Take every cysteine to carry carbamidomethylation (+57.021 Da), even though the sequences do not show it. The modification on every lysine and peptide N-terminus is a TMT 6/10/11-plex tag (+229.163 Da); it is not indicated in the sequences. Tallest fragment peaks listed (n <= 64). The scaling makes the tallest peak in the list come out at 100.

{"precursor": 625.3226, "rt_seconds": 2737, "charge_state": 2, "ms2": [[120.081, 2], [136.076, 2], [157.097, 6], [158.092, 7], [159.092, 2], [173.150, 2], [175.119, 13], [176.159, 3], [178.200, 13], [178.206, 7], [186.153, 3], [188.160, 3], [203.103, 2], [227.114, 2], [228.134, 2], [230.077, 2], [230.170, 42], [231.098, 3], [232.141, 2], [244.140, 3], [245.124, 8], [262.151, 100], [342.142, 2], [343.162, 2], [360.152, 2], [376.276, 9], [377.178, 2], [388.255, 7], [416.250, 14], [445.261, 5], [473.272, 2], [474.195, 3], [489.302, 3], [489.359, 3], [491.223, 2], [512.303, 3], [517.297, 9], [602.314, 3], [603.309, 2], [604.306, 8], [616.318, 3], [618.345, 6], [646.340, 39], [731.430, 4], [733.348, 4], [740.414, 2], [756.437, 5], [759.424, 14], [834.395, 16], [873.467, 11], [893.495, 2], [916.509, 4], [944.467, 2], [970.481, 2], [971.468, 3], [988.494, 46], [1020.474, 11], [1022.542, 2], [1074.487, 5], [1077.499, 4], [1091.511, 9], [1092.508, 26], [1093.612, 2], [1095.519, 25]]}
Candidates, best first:
* WTEINDSR [almost certain, 99%]
PTMs: only the fixed ones; Elemental formula: C51[13C]4H85N14[15N]O18; Theoretical neutral mass: 1248.6302 Da; Share of listed intensity explained: 69%; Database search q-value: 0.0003; Organism: Mus musculus; Precursor neutral mass: 1248.631 Da; Order taken from the database: none
Peak annotations: y_2 = 262.15 | b_6 = 988.49 | cleaved tag = 230.17 | b_3 = 646.34 | y_7 = 834.40 | b_1 = 416.25 | b_4 = 759.42 | y_1 = 175.12 | b_5 = 873.47 | b_2 = 517.30 | y_5 = 604.31 | y_2-NH3 = 245.12 | y_1-NH3 = 158.09 | a_1 = 388.26 | a_3 = 618.35 | a_4 = 731.43 | y_6 = 733.35 | y_2-H2O = 244.14 | y_4-NH3 = 474.20 | parent-H2O^2 = 616.32 | TE internal = 231.10 | b_6-NH3 = 971.47 | a_2 = 489.30 | ND internal = 230.08 | y_3 = 377.18 | TE-CO internal = 203.10 | y_3-NH3 = 360.15 | y_4 = 491.22 | immonium W = 159.09 | b_6-H2O = 970.48 | IND internal = 343.16 | IN internal = 228.13

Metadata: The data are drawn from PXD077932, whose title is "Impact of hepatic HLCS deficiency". The analysed material came from Mus musculus. Recorded for this sample: run type: fraction series; material: liver; genotype: Hlcs floxed; time: 24 h fasted; tmt mix: eGFP-injected control and iCre-injected Hlcs liver knockout; fraction: 16. The protease here was trypsin. Which instrument and fragmentation? Orbitrap Fusion Lumos and HCD.